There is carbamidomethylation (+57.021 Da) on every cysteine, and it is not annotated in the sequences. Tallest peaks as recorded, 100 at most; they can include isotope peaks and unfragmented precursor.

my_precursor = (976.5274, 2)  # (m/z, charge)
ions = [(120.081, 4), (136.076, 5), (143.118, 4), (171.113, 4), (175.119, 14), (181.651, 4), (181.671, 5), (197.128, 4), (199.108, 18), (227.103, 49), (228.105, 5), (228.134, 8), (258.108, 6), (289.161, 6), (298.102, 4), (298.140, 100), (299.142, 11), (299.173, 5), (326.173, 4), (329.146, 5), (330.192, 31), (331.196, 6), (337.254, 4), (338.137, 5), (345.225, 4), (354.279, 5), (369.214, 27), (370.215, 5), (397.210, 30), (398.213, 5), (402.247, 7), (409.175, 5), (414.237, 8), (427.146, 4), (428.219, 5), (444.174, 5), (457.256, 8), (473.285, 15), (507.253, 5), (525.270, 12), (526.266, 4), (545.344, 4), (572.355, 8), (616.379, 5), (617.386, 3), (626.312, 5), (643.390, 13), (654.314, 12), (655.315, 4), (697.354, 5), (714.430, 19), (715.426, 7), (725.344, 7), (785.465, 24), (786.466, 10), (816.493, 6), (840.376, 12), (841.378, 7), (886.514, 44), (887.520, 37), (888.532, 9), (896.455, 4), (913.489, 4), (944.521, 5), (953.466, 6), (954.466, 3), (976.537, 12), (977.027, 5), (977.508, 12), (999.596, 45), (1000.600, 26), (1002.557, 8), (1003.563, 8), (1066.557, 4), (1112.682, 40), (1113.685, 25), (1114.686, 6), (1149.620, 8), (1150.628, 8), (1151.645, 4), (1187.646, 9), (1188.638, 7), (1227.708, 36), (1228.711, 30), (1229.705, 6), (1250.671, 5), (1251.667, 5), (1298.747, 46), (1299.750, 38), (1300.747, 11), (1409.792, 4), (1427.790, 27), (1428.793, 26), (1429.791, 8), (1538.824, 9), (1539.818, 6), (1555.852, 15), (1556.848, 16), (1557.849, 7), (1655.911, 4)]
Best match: PEAVQEADLLTAAAVALNR - confident, 99%
Modified residues: none
Formula: C84H142N24O29
Monoisotopic mass: 1951.0375 Da
Mass error: +1.4 ppm
Matched intensity: 79%
Measured neutral mass: 1951.040 Da
Order not shown by the fragments: P1-E2
Assigned peaks: b3 298.14, b2 227.10, y13 1298.75, y10 999.60, y9 886.51, y11 1112.68, y13 13C 1299.75, y9 13C 887.52, y12 1227.71, y12 13C 1228.71, b4 397.21, a4 369.21, y14 1427.79, y10 13C 1000.60, y14 13C 1428.79, y11 13C 1113.69, y8 785.47, y7 714.43, a2 199.11, y15 13C 1556.85, y4 473.29, y15 1555.85, y1 175.12, y6 643.39, b8 840.38, b5 525.27, b6 654.31, b3 13C 299.14, y13 13C2 1300.75, y8 13C 786.47, y15-NH3 1538.82, y5 572.36, y14 13C2 1429.79, int(VQ) 228.13, y15 13C2 1557.85, b7 725.34, y3 402.25, b8 13C 841.38, y12 13C2 1229.71, y11 13C2 1114.69, int(QE) 258.11, b9 953.47, y2 289.16, y15-NH3 13C 1539.82, a4 13C 370.22, b2 13C 228.11, int(QEA) 329.15, int(EAVQ) 428.22, b4 13C 398.21, int(AVQ) 299.17, b5-H2O 507.25, a6 626.31, a7 697.35, int(QEAD) 444.17, int(AV-CO) 143.12, b10 1066.56, b6 13C 655.32, y14-H2O 1409.79, int(AV) 171.11, b9 13C 954.47

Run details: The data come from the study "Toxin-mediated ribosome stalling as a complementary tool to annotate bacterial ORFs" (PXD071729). Species of origin: Mycobacterium tuberculosis H37Rv. The protease used was trypsin. Source instrument: Orbitrap Eclipse.